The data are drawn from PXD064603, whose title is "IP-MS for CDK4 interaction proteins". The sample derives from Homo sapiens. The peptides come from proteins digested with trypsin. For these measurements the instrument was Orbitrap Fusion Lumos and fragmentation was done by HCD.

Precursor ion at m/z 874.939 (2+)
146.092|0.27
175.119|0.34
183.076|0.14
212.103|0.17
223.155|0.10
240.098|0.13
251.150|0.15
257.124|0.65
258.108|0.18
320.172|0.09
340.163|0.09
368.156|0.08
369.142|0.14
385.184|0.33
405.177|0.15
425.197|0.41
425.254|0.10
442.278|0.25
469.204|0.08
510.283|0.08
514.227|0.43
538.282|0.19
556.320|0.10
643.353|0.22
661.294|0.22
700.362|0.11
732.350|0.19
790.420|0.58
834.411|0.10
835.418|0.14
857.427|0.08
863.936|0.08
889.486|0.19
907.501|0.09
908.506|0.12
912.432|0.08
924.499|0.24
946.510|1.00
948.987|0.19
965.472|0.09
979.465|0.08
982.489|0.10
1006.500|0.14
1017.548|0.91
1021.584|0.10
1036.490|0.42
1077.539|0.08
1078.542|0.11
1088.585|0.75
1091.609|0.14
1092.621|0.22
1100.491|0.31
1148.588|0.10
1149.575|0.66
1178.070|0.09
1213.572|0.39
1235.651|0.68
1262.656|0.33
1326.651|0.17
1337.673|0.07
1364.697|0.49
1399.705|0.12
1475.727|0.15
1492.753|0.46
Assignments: y1 = 175.119; internal-NP = 212.103; b2-NH3 = 240.098; b2 = 257.124; internal-QE = 258.108; b3-NH3 = 368.156; b3 = 385.184; internal-QEF = 405.177; y4-NH3 = 425.254; y4 = 442.278; b4 = 514.227; y5 = 556.320; y6 = 643.353; b5 = 661.294; y7 = 790.420; y8 = 889.486; y9 = 946.510; y10 = 1017.548; y11 = 1088.585; y12 = 1235.651; y13 = 1364.697; y14-NH3 = 1475.727; y14 = 1492.753
Sequences that fit: {"[+57.0215]-AQQEFAAGVFSNPAVR": "65%"}
Precursor neutral mass: 1747.863 Da